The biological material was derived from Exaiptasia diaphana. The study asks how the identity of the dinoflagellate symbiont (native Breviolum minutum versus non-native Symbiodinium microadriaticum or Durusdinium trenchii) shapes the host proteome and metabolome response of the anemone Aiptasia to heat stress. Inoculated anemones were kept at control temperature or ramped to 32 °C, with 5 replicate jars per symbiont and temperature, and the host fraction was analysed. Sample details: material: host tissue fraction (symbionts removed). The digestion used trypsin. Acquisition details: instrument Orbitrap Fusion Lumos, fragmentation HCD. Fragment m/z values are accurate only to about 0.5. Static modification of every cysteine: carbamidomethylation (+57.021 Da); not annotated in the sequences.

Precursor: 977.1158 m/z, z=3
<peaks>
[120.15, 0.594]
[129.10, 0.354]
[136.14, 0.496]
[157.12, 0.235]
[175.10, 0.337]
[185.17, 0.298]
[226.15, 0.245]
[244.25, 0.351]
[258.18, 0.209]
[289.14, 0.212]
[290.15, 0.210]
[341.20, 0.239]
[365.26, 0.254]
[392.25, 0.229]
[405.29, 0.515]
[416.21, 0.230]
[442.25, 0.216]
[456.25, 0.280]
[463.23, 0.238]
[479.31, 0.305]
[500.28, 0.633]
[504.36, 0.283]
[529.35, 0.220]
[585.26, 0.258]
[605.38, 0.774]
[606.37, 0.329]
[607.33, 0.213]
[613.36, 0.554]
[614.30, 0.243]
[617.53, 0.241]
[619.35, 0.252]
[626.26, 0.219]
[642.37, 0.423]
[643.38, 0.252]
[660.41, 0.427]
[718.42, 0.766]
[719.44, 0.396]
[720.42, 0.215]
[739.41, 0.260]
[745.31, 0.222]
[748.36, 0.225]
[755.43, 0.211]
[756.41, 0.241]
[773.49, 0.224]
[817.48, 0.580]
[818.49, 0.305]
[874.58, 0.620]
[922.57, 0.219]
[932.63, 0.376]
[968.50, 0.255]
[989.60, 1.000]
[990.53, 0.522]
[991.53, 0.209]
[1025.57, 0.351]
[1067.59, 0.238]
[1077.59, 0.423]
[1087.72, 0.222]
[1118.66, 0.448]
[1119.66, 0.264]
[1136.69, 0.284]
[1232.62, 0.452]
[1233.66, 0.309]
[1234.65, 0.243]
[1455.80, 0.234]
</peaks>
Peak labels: 175.10 y1, 405.29 y3, 504.36 y4, 605.38 y5, 718.42 y6, 817.48 y7, 932.63 y8, 989.60 y9, 1118.66 y10, 1232.62 y11, 185.17 b2, 463.23 b4, 739.41 b6, 626.26 b11(2+), 157.12 y1-H2O or a2, 120.15 immonium F, 136.14 immonium Y, 606.37 y5 M+1, 719.44 y6 M+1, 818.49 y7 M+1, 990.53 y9 M+1, 1119.66 y10 M+1, 1233.66 y11 M+1
Sequence: ALYDFEPENDGELGFNEGDVITVTER (0.99)
Calculated mass: 2928.3301 Da | Mass error: -1.6 ppm | Intensity explained: 46% | Cleavages seen: 14 of 25 | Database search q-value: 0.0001 | From protein: Endophilin-A (A0A913XHA1) | Taxon: Exaiptasia diaphana | Precursor neutral mass: 2928.326 Da | Order not fixed by the main ion series: A1-L2, Y3-D4, F5-E6, P7-G11, E12-F15, T24-E25